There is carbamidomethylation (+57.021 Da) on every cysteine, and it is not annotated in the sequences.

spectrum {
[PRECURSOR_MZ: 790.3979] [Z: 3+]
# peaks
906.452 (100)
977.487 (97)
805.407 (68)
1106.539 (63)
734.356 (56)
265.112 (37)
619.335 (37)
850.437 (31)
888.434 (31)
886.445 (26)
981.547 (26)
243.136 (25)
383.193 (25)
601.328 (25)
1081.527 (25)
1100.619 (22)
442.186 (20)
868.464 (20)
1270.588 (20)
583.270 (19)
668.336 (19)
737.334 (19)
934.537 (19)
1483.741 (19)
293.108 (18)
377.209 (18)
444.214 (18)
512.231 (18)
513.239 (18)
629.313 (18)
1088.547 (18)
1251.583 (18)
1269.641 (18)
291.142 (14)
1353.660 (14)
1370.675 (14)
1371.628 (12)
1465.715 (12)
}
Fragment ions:
- y3, 377.209
- y5, 619.335
- y6, 734.356
- y7, 805.407
- y8, 906.452
- y9, 977.487
- y10, 1106.539
- y13, 1483.741
- b2, 243.136
- b6, 629.313
- b9, 886.445
- y5-18, 601.328
- y8-18, 888.434
- y11-18, 1251.583
- y13-18, 1465.715
- b4-18, 383.193
- b5-18, 512.231
- b7-18, 668.336
- b9-18, 868.464
- b10-18, 981.547
Match: ELASEVGSLLTYEATADLETEK
Certainty: 0.90
Molecular formula: C102H165N23O41
Calculated monoisotopic mass: 2368.1533 Da
Error: +7.8 ppm
Share of listed intensity explained: 67%
Bonds covered: 10 of 21
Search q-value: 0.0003
Organism: Escherichia coli
Stretches of unproven order: E1-L2, A3-V6, G7-L9, L10-Y12, L18-E19, T20-K22

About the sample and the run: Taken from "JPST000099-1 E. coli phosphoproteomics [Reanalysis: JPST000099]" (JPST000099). The sample was sourced from Escherichia coli. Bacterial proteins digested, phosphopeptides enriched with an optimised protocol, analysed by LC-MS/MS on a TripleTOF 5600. The sample: extract: phosphopeptide enrichment. The protein sample was treated with trypsin for digestion. What were the spectra measured on? TripleTOF 5600.